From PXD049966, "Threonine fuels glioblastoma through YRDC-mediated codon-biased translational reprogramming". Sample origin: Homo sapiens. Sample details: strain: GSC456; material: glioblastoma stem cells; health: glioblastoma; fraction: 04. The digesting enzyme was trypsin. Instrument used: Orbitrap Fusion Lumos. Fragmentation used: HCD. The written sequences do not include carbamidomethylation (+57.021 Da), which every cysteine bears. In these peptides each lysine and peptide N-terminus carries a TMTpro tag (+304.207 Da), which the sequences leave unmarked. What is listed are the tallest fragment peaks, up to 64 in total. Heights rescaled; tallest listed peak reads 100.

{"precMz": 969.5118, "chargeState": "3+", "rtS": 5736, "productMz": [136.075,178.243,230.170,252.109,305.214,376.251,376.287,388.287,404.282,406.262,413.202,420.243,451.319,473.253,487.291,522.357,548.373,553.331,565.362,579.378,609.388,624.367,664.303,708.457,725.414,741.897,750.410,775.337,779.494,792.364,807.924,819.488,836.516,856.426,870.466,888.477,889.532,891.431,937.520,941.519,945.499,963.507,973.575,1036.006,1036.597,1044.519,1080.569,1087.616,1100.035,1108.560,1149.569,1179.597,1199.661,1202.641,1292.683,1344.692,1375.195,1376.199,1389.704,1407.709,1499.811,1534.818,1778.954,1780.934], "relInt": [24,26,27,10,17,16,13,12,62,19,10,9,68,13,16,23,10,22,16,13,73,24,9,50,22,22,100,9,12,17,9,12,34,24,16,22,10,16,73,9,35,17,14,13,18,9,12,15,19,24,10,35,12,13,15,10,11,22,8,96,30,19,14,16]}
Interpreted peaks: y1 +K 451.319; y2 +A 522.357; y3 +S 609.388; y4 +V 708.457; y5 +Q 836.516; y6 +H 973.575; y6 2+ 487.291; y7 +N 1087.616; y8 +D 1202.641; y11 +PSL 1499.811; y11 2+ 750.410; y12 2+ +D 807.924; b1 +T 406.262; b2 +F 553.331; b3 +A 624.367; b4 +T 725.414; b5 +Y 888.477; b6 +G 945.499; b7 +Y 1108.560; b8 +A 1179.597; b9 +L 1292.683; b10 +D 1407.709; b16 2+ 1036.006; b17 2+ +Q 1100.035; b18 2+ +V 1149.569; y5-NH3 819.488; y11-NH3 2+ 741.897; y14-H2O 1780.934; b5-H2O 870.466; b10-H2O 1389.704; a7 1080.569; precursor-H2O 3+ 963.507; internal NH 252.109; internal LDPS 413.202; internal PSLDNH 664.303; Imm-Y 136.075; tag ion 305.214
Proposed sequence: TFATYGYALDPSLDNHQVSAK, very strong
Modified residues: only the fixed ones
Chemical formula: C119[13C]14H202N28[15N]4O40
Calculated mass: 2905.5107 Da
Mass error: +1.0 ppm
Intensity explained: 66%
Protein: Pre-mRNA-processing factor 17 (CDC40, O60508)
Location: 131-151
Protein's organism: Homo sapiens
Observed mass: 2905.514 Da
Order not fixed by the main ion series: P11-L13